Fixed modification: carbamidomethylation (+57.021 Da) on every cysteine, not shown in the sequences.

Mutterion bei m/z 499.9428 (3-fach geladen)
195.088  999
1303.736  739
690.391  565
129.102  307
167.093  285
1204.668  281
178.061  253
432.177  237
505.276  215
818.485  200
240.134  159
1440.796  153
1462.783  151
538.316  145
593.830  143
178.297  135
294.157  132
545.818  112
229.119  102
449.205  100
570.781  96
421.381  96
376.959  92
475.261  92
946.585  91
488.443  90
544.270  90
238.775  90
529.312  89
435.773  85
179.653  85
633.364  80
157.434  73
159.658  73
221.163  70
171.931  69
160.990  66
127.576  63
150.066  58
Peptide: GHVEEKKGKSKRD
ID confidence: 99%
PTMs: none; Monoisotopic mass: 1496.8059 Da; Explained intensity: 61%; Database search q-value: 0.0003; Protein match: Putative UDP-glucuronosyltransferase ugt-46 (ugt-46, Q10941); Location: 519-531; Measured neutral mass: 1496.807 Da; Order not fixed by the main ion series: S10-D13
Annotated peaks: y4 (505.276), y5 (633.364), y6 (690.391), y7 (818.485), y8 (946.585), y9^2 (538.316), y10 (1204.668), y11 (1303.736), y12 (1440.796), b2 (195.088), b3 (294.157), y9-H2O^2 (529.312), y10-H2O^2 (593.830), a2 (167.093), int VE (229.119)

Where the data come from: Sample: Caenorhabditis elegans. Recorded for this sample: strain: syp-4::ha(ie29); gfp::cosa-1(meIs8); genotype: HA-tagged SYP-4, GFP-tagged COSA-1; material: meiotic nuclei from germline; time: young adult (48 hours after L1); medium: peptone-enriched nematode growth medium with E. coli OP50; treatment: bait: anti-HA antibody (SYP-4::HA); extract: anti-HA immunoprecipitation, in-gel digestion. Protein cleavage by chymotrypsin.